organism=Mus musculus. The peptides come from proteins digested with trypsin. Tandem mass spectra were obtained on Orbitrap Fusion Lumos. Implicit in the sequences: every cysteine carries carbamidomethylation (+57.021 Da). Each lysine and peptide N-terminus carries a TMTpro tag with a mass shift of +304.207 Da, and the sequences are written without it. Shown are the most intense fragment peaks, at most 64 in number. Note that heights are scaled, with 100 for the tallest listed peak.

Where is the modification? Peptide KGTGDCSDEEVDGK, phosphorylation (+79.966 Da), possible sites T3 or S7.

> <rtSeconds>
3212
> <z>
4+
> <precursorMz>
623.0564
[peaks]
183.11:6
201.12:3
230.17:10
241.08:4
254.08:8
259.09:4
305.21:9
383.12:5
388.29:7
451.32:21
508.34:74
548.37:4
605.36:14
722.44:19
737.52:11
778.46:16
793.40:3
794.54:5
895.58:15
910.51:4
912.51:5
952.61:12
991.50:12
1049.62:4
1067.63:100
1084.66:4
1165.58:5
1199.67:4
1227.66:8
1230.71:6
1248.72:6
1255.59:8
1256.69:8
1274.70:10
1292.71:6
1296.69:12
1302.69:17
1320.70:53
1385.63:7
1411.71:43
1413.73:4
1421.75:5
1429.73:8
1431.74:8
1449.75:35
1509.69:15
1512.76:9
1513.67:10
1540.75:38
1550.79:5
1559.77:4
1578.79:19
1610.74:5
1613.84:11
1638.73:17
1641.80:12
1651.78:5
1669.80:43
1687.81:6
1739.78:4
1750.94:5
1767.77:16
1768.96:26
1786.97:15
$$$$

ion(s): b3 at 895.58, b4 at 952.61 and b5 at 1067.63 | fits: S7 | does not fit: T3. KGTGDCS(ph)DEEVDGK, modified at S7.

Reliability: firm
Peaks accounted for:
1067.63,b5
508.34,y2
1411.71,b8-H3PO4
1669.80,b10-H3PO4
1540.75,b9-H3PO4
451.32,y1
722.44,y4
1638.73,b9
1767.77,b10
895.58,b3
1509.69,b8
605.36,y3-H2O
1296.69,b7-H3PO4
952.61,b4
737.52,b1
305.21,whole tag
1227.66,b6
794.54,b2
1610.74,a9
1199.67,a6
241.08,int. EE-H2O
1739.78,a10
259.09,int. EE
1049.62,b5-H2O